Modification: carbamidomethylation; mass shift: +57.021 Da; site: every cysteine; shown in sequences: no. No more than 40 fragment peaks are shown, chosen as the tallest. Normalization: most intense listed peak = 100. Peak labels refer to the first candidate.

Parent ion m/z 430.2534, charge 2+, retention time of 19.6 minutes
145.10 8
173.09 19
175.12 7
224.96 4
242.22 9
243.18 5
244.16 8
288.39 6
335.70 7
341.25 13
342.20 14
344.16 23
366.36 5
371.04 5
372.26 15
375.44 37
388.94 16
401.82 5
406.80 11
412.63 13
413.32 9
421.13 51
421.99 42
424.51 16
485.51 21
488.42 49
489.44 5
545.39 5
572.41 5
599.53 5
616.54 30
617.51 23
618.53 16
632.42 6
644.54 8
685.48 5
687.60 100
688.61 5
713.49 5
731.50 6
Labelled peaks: y1+ +R 175.12 | y2+ +L 288.39 | y3+ +S 375.44 | y4+ +I 488.42 | y5+ +Q 616.54 | y6+ +A 687.60 | b2+ +TA 173.09 | b3+ +A 244.16 | b4+ +Q 372.26 | b5+ +I 485.51 | b6+ +S 572.41 | b7+ +L 685.48 | y5-NH3+ 599.53 | a2+ 145.10 | y6++ or a4+ 344.16 | precursor-H2O++ 421.13 | y4+ iso1 489.44 | y6+ iso1 688.61
Top candidate: TAAQISLR (99%)
Elemental formula: C36H66N12O12; Theoretical neutral mass: 858.4923 Da; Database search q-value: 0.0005; Precursor neutral mass: 858.492 Da; Order taken from the database: T1-A2

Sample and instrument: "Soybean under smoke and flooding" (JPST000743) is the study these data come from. The proteins were cleaved with trypsin. Instrument of acquisition: LTQ Orbitrap. Fragments were measured at unit resolution, so match them within 0.5 m/z.